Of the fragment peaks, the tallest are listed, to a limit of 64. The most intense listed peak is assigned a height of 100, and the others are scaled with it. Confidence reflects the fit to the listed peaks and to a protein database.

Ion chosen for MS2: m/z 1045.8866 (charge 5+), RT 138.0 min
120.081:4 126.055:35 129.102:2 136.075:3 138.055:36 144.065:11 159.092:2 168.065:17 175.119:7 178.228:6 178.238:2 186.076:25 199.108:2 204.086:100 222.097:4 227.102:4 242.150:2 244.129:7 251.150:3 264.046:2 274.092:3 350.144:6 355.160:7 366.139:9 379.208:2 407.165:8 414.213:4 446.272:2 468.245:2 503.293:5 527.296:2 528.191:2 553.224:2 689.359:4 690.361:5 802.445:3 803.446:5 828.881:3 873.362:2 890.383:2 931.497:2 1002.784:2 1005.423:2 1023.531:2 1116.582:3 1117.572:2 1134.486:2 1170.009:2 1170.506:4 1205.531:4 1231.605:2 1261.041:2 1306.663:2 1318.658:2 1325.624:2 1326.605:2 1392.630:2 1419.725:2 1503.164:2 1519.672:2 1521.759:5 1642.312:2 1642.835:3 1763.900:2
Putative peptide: no peptide assigned
Measured neutral mass: 5224.397 Da

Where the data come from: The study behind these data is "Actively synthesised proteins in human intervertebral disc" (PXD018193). Origin (species): Homo sapiens. Digestion was done with trypsin. Recorded with HCD fragmentation (instrument: Orbitrap Fusion Lumos).